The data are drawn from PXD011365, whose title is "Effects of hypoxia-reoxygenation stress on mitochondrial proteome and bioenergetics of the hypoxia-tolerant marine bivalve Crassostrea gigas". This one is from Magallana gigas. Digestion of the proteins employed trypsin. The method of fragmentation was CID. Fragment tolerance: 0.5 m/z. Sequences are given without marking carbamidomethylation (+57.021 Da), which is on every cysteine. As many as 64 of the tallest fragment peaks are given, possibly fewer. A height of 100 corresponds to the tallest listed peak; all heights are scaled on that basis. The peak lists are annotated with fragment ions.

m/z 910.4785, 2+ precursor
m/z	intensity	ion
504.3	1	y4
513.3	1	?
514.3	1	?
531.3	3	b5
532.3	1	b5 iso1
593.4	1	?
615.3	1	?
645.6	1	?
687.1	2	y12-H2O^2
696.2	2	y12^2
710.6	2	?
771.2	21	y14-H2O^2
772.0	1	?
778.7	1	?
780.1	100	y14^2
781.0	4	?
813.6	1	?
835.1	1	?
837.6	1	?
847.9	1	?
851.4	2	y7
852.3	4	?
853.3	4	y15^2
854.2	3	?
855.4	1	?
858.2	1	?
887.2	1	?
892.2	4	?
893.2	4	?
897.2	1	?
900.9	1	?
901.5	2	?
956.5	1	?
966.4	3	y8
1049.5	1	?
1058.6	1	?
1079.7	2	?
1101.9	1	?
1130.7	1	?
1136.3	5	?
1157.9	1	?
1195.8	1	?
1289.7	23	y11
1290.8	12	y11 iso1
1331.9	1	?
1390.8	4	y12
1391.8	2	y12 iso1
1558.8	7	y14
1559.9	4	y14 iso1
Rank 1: NFPATPLLDYAIEVEK
P(correct): 0.99
Modifications: none
Calculated monoisotopic mass: 1818.9404 Da
Error: +1.1 ppm
Bond coverage: 7 of 15
Order not shown by the fragments: P3-A4, P6-L8, Y10-I12, E13-K16